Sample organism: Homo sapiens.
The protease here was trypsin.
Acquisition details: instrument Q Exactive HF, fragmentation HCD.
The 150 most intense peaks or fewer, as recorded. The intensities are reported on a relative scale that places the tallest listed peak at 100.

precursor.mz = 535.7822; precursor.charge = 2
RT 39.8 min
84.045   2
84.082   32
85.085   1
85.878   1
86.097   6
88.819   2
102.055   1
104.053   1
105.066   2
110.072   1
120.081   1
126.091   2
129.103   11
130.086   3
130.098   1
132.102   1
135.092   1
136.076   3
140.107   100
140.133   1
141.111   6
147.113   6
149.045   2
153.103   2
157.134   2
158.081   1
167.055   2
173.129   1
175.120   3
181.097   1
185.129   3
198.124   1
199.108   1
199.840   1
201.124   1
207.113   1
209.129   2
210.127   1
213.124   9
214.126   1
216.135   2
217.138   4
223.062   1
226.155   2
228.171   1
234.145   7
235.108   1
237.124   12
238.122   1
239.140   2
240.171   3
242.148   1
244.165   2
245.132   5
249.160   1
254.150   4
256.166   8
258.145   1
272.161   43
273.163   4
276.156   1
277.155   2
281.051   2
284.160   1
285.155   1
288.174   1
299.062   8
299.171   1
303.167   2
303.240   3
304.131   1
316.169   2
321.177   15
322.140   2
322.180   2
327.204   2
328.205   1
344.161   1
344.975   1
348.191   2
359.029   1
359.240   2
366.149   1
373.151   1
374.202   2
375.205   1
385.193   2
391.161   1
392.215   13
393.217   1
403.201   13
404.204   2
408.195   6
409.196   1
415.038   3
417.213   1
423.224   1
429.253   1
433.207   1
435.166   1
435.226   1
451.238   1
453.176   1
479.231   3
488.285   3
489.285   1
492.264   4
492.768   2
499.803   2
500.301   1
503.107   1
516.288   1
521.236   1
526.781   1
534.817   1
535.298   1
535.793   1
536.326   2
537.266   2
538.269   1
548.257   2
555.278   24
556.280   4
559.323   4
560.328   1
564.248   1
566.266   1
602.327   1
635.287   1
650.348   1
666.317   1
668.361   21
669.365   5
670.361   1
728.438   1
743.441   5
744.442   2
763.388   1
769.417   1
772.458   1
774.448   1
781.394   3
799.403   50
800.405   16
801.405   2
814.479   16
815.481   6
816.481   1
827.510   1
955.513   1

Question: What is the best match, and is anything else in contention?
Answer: SK(+56.03)MIYASSK
Est. probability: 90%

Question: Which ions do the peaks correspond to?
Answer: 147.113: y1, 234.145: y2, 321.177: y3, 392.215: y4, 555.278: y5, 668.361: y6, 799.403: y7, 492.264: y8++, 272.161: b2, 403.201: b3, 516.288: b4, 129.103: y1-H2O, 130.086: y1-NH3, 216.135: y2-H2O, 303.167: y3-H2O, 374.202: y4-H2O, 650.348: y6-H2O, 781.394: y7-H2O, 254.150: b2-H2O, 385.193: b3-H2O, 244.165: a2, 526.781: precursor-H2O++, 207.113: internal-YA-CO, 217.138: internal-MI-CO, 235.108: internal-YA, 245.132: internal-MI, 249.160: internal-IY-CO, 277.155: internal-IY, 288.174: internal-K(+56.03)M-CO, 304.131: internal-YAS-H2O, 316.169: internal-K(+56.03)M, 322.140: internal-YAS, 348.191: internal-IYA, 408.195: internal-MIY, 429.253: internal-K(+56.03)MI, 435.226: internal-IYAS, 479.231: internal-MIYA, 84.082: imm. K-NH3, 86.097: imm. L/I, 104.053: imm. M, 136.076: imm. Y, 85.085: imm. K-NH3 iso1, 273.163: b2 iso1, 322.180: y3 iso1, 375.205: y4-H2O iso1, 393.217: y4 iso1, 404.204: b3 iso1, 409.196: internal-MIY iso1, 492.768: y8++ iso1, 556.280: y5 iso1, 669.365: y6 iso1, 800.405: y7 iso1, 801.405: y7 iso2

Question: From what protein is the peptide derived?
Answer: Cofilin-1 (CFL1, P23528), residues 113 to 121; it is shared, with other genes numbering 2.

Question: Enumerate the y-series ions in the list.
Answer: y1, y2, y3, y4, y5, y6, y7 and y8.